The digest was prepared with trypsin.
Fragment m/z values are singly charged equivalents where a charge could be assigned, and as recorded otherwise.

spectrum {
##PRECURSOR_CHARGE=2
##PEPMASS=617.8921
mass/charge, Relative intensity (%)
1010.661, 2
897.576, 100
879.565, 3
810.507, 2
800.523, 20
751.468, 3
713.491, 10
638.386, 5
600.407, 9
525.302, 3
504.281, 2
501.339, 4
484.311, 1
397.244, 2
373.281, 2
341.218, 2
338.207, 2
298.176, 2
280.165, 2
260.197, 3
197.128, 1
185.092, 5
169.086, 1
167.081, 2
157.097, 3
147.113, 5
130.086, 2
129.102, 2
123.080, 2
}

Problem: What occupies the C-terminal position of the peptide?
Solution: Lysine, written K.

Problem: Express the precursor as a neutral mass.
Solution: Taking the proton mass 1.00728 off the m/z and then multiplying by 2 gives 1233.770 Da.

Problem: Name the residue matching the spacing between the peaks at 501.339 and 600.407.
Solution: Measured gap 99.068 versus residue mass 99.068: a match to valine (V).

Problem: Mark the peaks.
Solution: 147.113 y1 +K, 260.197 y2 +L, 373.281 y3 +L, 501.339 y4 +Q, 600.407 y5 +V, 713.491 y6 +L, 800.523 y7 +S, 897.576 y8 +P, 1010.661 y9 +L, 338.207 b3 +[-17.0265]-QLL, 129.102 y1-H2O, 130.086 y1-NH3, 484.311 y4-NH3, 879.565 y8-H2O, 504.281 b5-H2O, 197.128 a2, 157.097 int PS-CO, 167.081 int PS-H2O, 185.092 int PS, 280.165 int LPS-H2O, 298.176 int LPS, 341.218 int LVQ, 397.244 int PSLV, 525.302 int PSLVQ, 638.386 int PSLVQL

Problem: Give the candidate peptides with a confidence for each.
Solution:
- [-17.0265]-QLLPSLVQLLK (0.99)

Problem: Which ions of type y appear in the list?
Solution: y1, y2, y3, y4, y5, y6, y7, y8 and y9.

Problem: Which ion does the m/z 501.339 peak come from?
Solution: Peak m/z 501.339 -> y4: the last 4 residues (QLLK), charge 1+.

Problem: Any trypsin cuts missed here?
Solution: No missed sites.